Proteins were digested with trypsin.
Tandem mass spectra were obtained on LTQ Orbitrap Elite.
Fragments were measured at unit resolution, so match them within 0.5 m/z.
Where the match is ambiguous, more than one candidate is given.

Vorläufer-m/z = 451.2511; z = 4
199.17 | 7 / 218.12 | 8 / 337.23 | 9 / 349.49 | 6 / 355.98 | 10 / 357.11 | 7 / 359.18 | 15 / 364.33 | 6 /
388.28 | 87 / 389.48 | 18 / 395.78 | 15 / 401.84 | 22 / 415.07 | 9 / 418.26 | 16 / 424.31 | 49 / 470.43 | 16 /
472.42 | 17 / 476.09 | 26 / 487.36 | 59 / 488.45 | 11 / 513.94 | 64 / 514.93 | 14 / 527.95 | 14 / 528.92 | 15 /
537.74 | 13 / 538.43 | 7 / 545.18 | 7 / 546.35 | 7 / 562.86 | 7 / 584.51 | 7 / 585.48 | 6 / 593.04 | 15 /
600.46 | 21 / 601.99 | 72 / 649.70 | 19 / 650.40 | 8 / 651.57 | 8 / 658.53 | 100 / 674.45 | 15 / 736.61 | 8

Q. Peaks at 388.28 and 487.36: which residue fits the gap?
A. A residue mass of 99.07, that of valine (V), matches the observed gap of 99.08.

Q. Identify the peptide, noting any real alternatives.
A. [Gln->pyro-Glu]-QKHPDKDLEQLVGIAK
Chance of being right: 99%

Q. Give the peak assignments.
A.
- y2, 218.12
- y4, 388.28
- b10(3+), 401.84
- b12(3+), 472.42
- y13(3+), 476.09
- y5, 487.36
- y5 M+1, 488.45
- b9(2+), 537.74
- b10-18(2+), 593.04
- y6, 600.46
- b10(2+), 601.99
- b11(2+), 658.53
- b13(2+), 736.61

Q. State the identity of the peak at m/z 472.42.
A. m/z 472.42 = b12(3+); the first 12 residues (QKHPDKDLEQLV), charge 3+.

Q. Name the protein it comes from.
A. Sodium/calcium exchanger 2 (Slc8a2, P48768), residues 324 to 339.

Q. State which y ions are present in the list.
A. y2, y4, y5, y6 and y13.